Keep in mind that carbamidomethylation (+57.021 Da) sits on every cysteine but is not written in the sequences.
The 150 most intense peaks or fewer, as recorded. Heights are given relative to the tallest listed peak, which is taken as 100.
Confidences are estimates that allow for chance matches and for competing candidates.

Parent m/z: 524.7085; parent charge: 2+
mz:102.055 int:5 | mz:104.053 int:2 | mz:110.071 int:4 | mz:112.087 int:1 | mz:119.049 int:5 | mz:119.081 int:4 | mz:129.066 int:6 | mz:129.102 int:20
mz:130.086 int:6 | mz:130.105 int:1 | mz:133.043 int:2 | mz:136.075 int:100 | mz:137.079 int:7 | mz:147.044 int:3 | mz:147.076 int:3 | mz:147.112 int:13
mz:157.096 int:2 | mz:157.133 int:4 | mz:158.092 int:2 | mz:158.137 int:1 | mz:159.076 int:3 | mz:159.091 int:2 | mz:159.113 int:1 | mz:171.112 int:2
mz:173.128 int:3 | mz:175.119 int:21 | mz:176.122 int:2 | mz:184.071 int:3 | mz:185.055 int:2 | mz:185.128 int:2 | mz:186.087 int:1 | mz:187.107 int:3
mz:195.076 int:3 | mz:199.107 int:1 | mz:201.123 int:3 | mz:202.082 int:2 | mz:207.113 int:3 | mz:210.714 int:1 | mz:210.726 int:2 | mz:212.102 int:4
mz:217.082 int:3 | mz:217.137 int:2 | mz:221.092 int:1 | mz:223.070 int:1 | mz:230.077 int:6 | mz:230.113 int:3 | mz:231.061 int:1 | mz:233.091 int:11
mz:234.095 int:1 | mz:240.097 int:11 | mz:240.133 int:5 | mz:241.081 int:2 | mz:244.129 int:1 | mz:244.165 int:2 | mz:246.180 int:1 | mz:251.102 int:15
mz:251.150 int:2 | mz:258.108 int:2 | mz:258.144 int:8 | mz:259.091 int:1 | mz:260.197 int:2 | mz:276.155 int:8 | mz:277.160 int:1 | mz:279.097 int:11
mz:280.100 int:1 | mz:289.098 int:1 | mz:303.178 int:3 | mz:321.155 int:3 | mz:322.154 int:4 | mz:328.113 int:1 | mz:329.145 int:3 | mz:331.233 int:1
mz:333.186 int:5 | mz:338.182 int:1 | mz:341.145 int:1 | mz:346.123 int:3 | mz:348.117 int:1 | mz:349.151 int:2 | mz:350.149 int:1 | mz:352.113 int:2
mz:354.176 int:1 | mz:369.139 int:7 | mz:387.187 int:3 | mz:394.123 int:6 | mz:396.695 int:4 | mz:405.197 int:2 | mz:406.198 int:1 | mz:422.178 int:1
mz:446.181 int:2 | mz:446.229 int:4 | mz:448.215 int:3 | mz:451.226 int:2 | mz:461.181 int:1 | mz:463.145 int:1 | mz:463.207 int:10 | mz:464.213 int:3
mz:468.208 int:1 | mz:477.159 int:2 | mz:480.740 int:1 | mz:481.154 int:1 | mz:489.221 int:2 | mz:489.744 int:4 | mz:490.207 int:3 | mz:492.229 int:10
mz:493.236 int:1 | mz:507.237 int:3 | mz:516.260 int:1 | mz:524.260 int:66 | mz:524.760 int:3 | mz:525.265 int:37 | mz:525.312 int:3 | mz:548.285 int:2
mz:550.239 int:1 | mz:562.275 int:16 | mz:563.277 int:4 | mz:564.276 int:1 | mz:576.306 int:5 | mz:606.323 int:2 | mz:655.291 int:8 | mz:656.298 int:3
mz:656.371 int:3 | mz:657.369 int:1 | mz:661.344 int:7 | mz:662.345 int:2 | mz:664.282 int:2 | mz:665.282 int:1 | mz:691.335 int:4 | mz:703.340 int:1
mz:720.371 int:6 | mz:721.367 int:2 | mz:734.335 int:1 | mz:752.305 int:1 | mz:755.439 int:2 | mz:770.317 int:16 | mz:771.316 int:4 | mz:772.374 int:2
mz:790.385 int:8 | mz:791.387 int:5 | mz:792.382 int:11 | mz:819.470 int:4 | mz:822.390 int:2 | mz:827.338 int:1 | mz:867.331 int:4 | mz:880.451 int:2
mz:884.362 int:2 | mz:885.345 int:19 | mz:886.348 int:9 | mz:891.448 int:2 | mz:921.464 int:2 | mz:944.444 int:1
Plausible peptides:
1) YDDYSEEK (prob. 0.99)
Modified residues: none
Elemental formula: C45H61N9O20
Monoisotopic mass: 1047.4033 Da
Precursor error: -0.8 ppm
Explained intensity: 39%
Bonds covered: 7 of 7
Stretches of unproven order: none
Peaks accounted for: [(147.112, "y1+"), (276.155, "y2+"), (405.197, "y3+"), (492.229, "y4+"), (655.291, "y5+"), (770.317, "y6+"), (885.345, "y7+"), (279.097, "b2+"), (394.123, "b3+"), (129.102, "y1-H2O+"), (130.086, "y1-NH3+"), (258.144, "y2-H2O+"), (387.187, "y3-H2O+"), (752.305, "y6-H2O+"), (867.331, "y7-H2O+"), (251.102, "a2+"), (217.082, "int. SE"), (231.061, "int. DD"), (241.081, "int. EE-H2O"), (259.091, "int. EE"), (328.113, "int. SEE-H2O"), (346.123, "int. SEE"), (481.154, "int. DDYS"), (102.055, "immonium E"), (136.075, "immonium Y"), (130.105, "y1-H2O+ M+1"), (137.079, "immonium Y M+1"), (277.160, "y2+ M+1"), (280.100, "b2+ M+1"), (406.198, "y3+ M+1"), (493.236, "y4+ M+1"), (656.298, "y5+ M+1"), (771.316, "y6+ M+1"), (886.348, "y7+ M+1")]

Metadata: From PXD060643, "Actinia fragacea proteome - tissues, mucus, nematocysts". Material from Actinia fragacea was analysed. Experimental condition: material: nematocysts; extract: SDT buffer protein extract, trypsin digest. Digest: trypsin. Acquisition instrument: Q Exactive HF.